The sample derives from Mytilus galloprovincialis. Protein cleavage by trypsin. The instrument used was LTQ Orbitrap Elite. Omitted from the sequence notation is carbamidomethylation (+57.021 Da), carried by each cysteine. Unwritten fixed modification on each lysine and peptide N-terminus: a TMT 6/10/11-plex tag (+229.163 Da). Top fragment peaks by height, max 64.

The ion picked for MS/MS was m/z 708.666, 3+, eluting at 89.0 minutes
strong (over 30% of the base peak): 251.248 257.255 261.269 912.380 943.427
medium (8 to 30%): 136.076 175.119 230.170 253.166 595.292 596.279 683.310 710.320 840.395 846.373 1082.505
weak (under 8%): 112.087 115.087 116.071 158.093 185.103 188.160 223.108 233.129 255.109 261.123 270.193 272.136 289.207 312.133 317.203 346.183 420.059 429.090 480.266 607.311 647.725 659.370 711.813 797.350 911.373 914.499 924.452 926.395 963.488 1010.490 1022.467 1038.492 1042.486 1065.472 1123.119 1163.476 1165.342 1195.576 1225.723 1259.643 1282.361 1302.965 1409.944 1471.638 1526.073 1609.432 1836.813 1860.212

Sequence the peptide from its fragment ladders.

Since the precursor at m/z 708.666 has charge 3+, its neutral mass is 2122.976 Da.

y series read C-terminus first; origin at water plus a proton (19.018):
y1 175.119: +156.101 = R
y3 346.183: +171.064 = a gap that could be G + N
y5 596.279: +250.096 = a gap that could be S + Y
y6 683.310: +87.031 = S
y7 846.373: +163.063 = Y
y8 943.427: +97.054 = P
The whole peptide (MH+) lies 1180.56 above the last y ion, matching a stretch that the mass alone does not identify

b series, read from the N-terminus, starting from a proton (1.007):
b1 317.203: +316.196 = S with the terminal +229.16
b2 480.266: +163.063 = Y
b3 595.292: +115.026 = D
b4 710.320: +115.028 = D
b5 797.350: +87.030 = S
b6 912.380: +115.030 = D

Between the cleavages of b 912.380 and y 943.427, by the precursor mass: 269.18 = a gap that could be L/I + R

Partial sequence: SYDDSD[gap 269.18]PYS[gap 250.096][gap 171.064]R.

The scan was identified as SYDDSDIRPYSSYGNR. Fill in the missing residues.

- IR: calculated 269.185, observed 269.18
- SY: calculated 250.095, observed 250.096
- GN: calculated 171.064, observed 171.064
The peptide's calculated mass is 2122.976 Da.

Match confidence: 99%
Explained peaks: 175.12 [y(1)] | 346.18 [y(3)] | 596.28 [y(5)] | 683.31 [y(6)] | 846.37 [y(7)] | 943.43 [y(8)] | 317.20 [b(1)] | 480.27 [b(2)] | 595.29 [b(3)] | 710.32 [b(4)] | 797.35 [b(5)] | 912.38 [b(6)] | 158.09 [y(1)-NH3] | 272.14 [y(2)-NH3] | 926.40 [y(8)-NH3] | 1082.51 [y(9)-NH3] | 1195.58 [y(10)-NH3] | 289.21 [a(1)] | 233.13 [internal PY-CO] | 261.12 [internal PY] | 270.19 [internal IR] | 112.09 [immonium R-NH3] | 136.08 [immonium Y] | 230.17 [whole tag]